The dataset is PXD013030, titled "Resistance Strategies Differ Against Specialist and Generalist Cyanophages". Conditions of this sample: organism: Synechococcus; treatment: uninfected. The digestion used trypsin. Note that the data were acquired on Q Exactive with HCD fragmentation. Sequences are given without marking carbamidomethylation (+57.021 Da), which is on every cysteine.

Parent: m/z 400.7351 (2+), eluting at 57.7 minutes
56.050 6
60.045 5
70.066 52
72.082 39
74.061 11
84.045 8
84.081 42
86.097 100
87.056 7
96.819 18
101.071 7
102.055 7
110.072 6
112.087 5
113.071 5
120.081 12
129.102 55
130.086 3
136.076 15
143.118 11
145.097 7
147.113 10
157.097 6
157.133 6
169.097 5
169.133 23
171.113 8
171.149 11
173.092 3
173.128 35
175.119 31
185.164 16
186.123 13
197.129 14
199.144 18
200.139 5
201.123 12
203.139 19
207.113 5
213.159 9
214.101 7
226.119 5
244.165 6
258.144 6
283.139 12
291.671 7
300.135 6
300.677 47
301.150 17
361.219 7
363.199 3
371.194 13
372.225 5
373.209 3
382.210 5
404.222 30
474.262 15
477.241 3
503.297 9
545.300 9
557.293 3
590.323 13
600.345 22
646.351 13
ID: SLPVTGAR
Confidence: 98%
Alternatives: -
Mods: none
Chemical formula: C34H61N11O11
Calculated monoisotopic mass: 799.4552 Da
Error: +0.6 ppm
Matched intensity: 48%
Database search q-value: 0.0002
Observed mass: 799.456 Da
Order not shown by the fragments: S1-L2, T5-A7
Assigned peaks:
56.050 6 ?
60.045 5 a1
70.066 52 P immonium
72.082 39 V immonium
74.061 11 T immonium
84.045 8 ?
84.081 42 ?
86.097 100 L/I immonium
87.056 7 ?
96.819 18 ?
101.071 7 ?
102.055 7 ?
110.072 6 ?
112.087 5 R-NH3 immonium
113.071 5 ?
120.081 12 ?
129.102 55 ?
130.086 3 ?
136.076 15 ?
143.118 11 ?
145.097 7 ?
147.113 10 ?
157.097 6 ?
157.133 6 ?
169.097 5 ?
169.133 23 PV-CO internal
171.113 8 ?
171.149 11 ?
173.092 3 ?
173.128 35 a2
175.119 31 y1
185.164 16 ?
186.123 13 ?
197.129 14 PV internal
199.144 18 ?
200.139 5 ?
201.123 12 b2
203.139 19 ?
207.113 5 ?
213.159 9 ?
214.101 7 ?
226.119 5 ?
244.165 6 ?
258.144 6 VTG internal
283.139 12 ?
291.671 7 y6-H2O++
300.135 6 ?
300.677 47 y6++
301.150 17 ?
361.219 7 ?
363.199 3 ?
371.194 13 ?
372.225 5 ?
373.209 3 ?
382.210 5 ?
404.222 30 y4
474.262 15 ?
477.241 3 ?
503.297 9 y5
545.300 9 ?
557.293 3 ?
590.323 13 ?
600.345 22 y6
646.351 13 ?